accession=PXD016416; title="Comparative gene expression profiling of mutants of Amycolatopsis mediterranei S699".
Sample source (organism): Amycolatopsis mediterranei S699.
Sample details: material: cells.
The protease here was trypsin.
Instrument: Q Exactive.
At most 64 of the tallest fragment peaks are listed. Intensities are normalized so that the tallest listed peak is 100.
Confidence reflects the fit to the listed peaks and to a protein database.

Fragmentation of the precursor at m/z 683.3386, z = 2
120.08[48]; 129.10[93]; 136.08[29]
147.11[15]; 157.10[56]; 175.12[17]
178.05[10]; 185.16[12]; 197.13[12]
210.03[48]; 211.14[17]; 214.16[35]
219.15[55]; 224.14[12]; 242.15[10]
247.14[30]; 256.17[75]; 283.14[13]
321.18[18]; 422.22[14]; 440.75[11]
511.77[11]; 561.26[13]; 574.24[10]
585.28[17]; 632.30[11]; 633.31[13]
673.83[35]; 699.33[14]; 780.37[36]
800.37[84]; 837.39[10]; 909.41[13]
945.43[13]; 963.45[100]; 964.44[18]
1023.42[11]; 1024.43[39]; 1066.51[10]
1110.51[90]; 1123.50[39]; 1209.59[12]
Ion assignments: {"147.11": "y1", "321.18": "y3", "422.22": "y4", "585.28": "y5", "699.33": "y6", "800.37": "y7", "963.45": "y8", "1110.51": "y9", "1209.59": "y10", "157.10": "b2", "256.17": "b3", "945.43": "y8-H2O", "129.10": "a2", "219.15": "internal VF-CO", "247.14": "internal VF", "120.08": "imm F", "136.08": "imm Y"}
Candidates, best first:
1. GVVFYTNYTSSK [secure]
Intensity explained: 62%
Backbone bonds with an ion: 9 of 11
Taxon: Amycolatopsis mediterranei
Order not fixed by the main ion series: G1-V2